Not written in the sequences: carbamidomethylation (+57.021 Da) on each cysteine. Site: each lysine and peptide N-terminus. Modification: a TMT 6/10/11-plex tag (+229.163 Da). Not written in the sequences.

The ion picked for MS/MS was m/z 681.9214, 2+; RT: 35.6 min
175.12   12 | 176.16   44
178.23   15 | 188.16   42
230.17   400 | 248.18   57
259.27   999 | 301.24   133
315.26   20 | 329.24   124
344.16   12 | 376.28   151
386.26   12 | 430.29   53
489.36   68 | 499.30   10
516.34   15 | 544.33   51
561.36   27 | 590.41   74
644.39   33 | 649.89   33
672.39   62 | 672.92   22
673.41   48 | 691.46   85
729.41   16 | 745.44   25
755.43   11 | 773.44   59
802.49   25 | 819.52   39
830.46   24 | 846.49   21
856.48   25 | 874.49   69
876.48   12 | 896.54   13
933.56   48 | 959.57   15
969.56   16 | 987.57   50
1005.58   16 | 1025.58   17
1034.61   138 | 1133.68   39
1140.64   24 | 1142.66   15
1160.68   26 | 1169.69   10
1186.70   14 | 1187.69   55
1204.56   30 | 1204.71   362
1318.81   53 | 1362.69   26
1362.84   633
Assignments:
- 376.28: y(1)
- 489.36: y(2)
- 590.41: y(3)
- 691.46: y(4)
- 819.52: y(5)
- 933.56: y(6)
- 1034.61: y(7)
- 329.24: b(1)
- 430.29: b(2)
- 544.33: b(3)
- 672.39: b(4)
- 773.44: b(5)
- 874.49: b(6)
- 987.57: b(7)
- 802.49: y(5)-NH3
- 755.43: b(5)-H2O
- 856.48: b(6)-H2O
- 969.56: b(7)-H2O
- 301.24: a(1)
- 516.34: a(3)
- 644.39: a(4)
- 745.44: a(5)
- 846.49: a(6)
- 959.57: a(7)
- 672.92: precursor-H2O^2+
- 673.41: precursor-NH3^2+
- 1362.84: precursor
- 344.16: internal-TNQ
- 230.17: tag ion
Call: VTNQTTLK
Match probability: 99%
Elemental formula: C54[13C]8H109N13[15N]2O18; Theoretical neutral mass: 1361.8284 Da; Share of listed intensity explained: 55%; Backbone bonds with an ion: 7 of 7; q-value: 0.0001; Protein: UPF0111 protein YkaA (ykaA, O34454); Measured neutral mass: 1361.828 Da; Residues the ladder does not order: none

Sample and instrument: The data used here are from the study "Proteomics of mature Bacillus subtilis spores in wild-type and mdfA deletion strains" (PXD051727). This sample is of Bacillus subtilis PY79 origin. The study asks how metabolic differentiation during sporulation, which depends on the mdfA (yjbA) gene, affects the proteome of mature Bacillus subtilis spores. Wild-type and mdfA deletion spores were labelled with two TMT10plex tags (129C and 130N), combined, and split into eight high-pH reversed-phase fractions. The proteins were cleaved with trypsin. The instrument was Orbitrap Fusion.